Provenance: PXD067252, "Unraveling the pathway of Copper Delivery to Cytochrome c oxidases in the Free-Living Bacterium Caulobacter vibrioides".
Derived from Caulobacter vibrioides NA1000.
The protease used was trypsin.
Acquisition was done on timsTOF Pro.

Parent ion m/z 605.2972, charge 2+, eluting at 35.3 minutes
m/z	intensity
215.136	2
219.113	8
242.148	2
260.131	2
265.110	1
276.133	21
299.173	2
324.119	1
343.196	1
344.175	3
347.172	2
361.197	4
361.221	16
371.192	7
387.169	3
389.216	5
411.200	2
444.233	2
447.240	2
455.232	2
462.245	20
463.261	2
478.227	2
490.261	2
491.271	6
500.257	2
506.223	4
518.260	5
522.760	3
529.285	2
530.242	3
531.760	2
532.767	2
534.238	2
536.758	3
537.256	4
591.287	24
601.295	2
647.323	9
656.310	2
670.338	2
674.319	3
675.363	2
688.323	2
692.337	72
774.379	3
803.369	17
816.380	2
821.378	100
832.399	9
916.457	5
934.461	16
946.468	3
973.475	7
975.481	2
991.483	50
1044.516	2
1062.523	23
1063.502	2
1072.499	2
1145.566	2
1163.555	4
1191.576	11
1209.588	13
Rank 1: FAGLETETWR (prob. 99%)
Calculated monoisotopic mass: 1208.5826 Da
Mass error: -2.3 ppm
Matched intensity: 80%
Bond coverage: 8 of 9
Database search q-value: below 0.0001
From protein: FMN reductase (CCNA_02358, A0A0H3CAG3)
Taxon: Caulobacter vibrioides
Observed mass: 1208.580 Da
Order taken from the database: W9-R10
Ion assignments: b(2) at 219.113, int AGL at 242.148, b(3) at 276.133, y(2)-NH3 at 344.175, y(2) at 361.197, a(4) at 361.221, int AGLE at 371.192, b(4) at 389.216, y(3)-H2O at 444.233, y(3) at 462.245, b(5)-H2O at 500.257, b(5) at 518.260, y(9)-H2O++ at 522.760, y(9)++ at 531.760, y(4) at 591.287, b(6)-H2O at 601.295, y(5)-H2O at 674.319, y(5) at 692.337, y(6)-H2O at 803.369, y(6) at 821.378, y(7)-H2O at 916.457, y(7) at 934.461, y(8)-H2O at 973.475, y(8) at 991.483, y(9)-H2O at 1044.516, y(9) at 1062.523, parent at 1209.588